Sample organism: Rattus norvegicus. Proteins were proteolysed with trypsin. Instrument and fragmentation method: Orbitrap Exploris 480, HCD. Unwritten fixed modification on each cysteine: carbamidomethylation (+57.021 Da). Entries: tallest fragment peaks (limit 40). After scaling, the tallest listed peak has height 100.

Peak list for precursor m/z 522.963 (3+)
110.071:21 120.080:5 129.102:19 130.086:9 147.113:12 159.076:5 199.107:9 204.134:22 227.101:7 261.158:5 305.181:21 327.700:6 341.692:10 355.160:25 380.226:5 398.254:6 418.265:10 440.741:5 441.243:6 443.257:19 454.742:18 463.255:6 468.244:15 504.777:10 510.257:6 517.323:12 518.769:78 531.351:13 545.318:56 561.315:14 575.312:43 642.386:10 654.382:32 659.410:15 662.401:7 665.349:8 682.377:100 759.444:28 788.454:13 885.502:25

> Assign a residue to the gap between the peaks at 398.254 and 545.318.
Observed 147.064, residue mass 147.068, matched to phenylalanine (F).

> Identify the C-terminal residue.
K, lysine.

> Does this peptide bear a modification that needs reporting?
Modifications to report: none.

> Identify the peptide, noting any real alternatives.
RQLFHPEQLITGK (secure, 99%)

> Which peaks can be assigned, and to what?
imm(H)	110.071
imm(F)	120.080
y1-H2O	129.102
y1-NH3	130.086
y1	147.113
internal-TG	159.076
internal-PE-CO	199.107
y2	204.134
internal-PE	227.101
internal-LF	261.158
y3	305.181
b5^2	341.692
internal-PEQ	355.160
b3	398.254
y4	418.265
y8^2	443.257
b7^2	454.742
internal-PEQL	468.244
b8-NH3^2	510.257
a4	517.323
b8^2	518.769
y5	531.351
b4	545.318
b9^2	575.312
y6-NH3	642.386
a5	654.382
y6	659.410
b5-NH3	665.349
b5	682.377
y7	788.454
y8	885.502

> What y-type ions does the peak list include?
y1, y2, y3, y4, y5, y6, y7 and y8.

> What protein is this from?
Tubulin alpha-8 chain (Tuba8, Q6AY56), residues 84 to 96; the same sequence is also encoded elsewhere (other genes: 9).

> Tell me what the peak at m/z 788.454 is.
The peak at m/z 788.454 is the ion y7, which here means the last 7 residues (EQLITGK), charge 1+.